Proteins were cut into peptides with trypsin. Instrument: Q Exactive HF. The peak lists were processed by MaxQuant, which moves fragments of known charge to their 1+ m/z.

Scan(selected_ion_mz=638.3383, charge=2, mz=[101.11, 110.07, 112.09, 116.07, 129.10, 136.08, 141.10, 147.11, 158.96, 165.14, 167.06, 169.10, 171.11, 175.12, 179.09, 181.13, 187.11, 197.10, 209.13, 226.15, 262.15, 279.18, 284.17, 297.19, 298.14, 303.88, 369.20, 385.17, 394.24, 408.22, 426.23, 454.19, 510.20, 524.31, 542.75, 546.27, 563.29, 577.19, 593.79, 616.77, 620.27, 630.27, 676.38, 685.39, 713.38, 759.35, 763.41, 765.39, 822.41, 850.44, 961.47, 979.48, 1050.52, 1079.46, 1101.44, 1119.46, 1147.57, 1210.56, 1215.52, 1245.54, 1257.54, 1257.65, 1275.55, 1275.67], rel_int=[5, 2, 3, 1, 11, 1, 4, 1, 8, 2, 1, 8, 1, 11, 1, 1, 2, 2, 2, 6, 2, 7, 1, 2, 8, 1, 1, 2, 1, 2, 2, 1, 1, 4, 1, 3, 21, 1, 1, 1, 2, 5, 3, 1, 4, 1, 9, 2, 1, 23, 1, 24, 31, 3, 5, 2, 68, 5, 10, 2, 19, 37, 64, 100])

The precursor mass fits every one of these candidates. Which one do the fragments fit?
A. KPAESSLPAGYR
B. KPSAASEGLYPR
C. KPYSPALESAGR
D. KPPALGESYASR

A: KPAESSLPAGYR. Matching the b and y ions to the spectrum gives 12 for A, 4 for B, 4 for C and 7 for D.

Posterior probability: 0.99
Fragment ions:
* 1275.67 = p+
* 1147.57 = y11+
* 1050.52 = y10+
* 979.48 = y9+
* 850.44 = y8+
* 563.29 = y5+
* 175.12 = y1+
* 763.41 = y7+
* 298.14 = internal PAE
* 169.10 = internal PA
* 279.18 = b3-H2O+
* 226.15 = b2+
* 101.11 = a1+
* 141.10 = internal PA-CO
* 713.38 = b7+
* 676.38 = y6+
* 546.27 = y5-NH3+
* 112.09 = immonium R-NH3
* 209.13 = b2-NH3+
* 408.22 = b4-H2O+
* 297.19 = b3+
* 385.17 = internal PAES
* 426.23 = b4+
* 961.47 = y9-H2O+
* 136.08 = immonium Y
* 685.39 = a7+